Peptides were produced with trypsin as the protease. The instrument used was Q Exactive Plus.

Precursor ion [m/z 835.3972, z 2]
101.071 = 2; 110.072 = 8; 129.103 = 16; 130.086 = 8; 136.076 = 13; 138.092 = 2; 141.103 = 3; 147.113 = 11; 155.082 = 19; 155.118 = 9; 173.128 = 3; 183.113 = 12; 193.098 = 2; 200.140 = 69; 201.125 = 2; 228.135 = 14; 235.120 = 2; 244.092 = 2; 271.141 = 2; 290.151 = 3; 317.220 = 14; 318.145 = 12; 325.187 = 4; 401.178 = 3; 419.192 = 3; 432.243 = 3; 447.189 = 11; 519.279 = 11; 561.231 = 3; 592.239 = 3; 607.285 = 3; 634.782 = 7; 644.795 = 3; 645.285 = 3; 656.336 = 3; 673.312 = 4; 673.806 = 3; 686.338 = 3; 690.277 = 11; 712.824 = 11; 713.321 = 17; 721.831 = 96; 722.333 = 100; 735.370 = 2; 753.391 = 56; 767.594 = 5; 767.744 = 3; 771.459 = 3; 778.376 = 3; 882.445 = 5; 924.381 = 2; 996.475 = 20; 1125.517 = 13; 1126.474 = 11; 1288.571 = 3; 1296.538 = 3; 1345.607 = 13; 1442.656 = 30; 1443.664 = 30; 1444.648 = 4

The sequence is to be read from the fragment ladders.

Precursor neutral mass is 1668.780 Da (m/z 835.3972, charge state 2+).

Starting from water plus a proton (19.018), the y series reads from the C-terminus:
y1 147.113: +128.095 = K
y3 317.220: +170.107 = maybe A + V, or G + L/I; order not shown
y4 432.243: +115.023 = D
y5 519.279: +87.036 = S
y6 656.336: +137.057 = H
y7 753.391: +97.055 = P
y9 996.475: +243.084 = maybe D + Q, or E + N, or G + W; order not shown
y10 1125.517: +129.042 = E
y11 1288.571: +163.054 = Y
y12 1345.607: +57.036 = G
y13 1442.656: +97.049 = P
MH+ - last y ion: 227.13 = maybe A + R, or L/I + N, or Q + V; order not shown

The b series is read from the N-terminus and starts from a proton (1.007):
b2 228.135: +227.128 = maybe A + R, or L/I + N, or Q + V; order not shown
b3 325.187: +97.052 = P

That gives [227.128 Da]PGYE[243.084 Da]PHSD[170.107 Da]K; these steps do not settle the rest.

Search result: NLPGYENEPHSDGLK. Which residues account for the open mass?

Gap 227.128 -> NL (227.127)
Gap 243.084 -> NE (243.086)
Gap 170.107 -> GL (170.106)
Peptide mass: 1668.774 Da (calculated).

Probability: 99%
Assigned peaks: y13^2+ isotope 722.33, y13^2+ 721.83, a2 200.14, y7 753.39, y13 1442.66, y13 isotope 1443.66, y9 996.48, internal PG 155.08, y13-NH3^2+ 713.32, y1-H2O 129.10, y3 317.22, b2 228.14, y10 1125.52, Imm-Y 136.08, y12 1345.61, internal PGY 318.15, y13-H2O^2+ 712.82, internal PGYENE 690.28, y1 147.11, y5 519.28, internal PGYE 447.19, Imm-H 110.07, y1-NH3 130.09, b3 325.19, y12^2+ 673.31, y4 432.24, y6 656.34, y11 1288.57, y11^2+ 644.80, y14^2+ 778.38, internal PGYEN 561.23, internal PHSDGL 607.29, internal EN 244.09, internal PH 235.12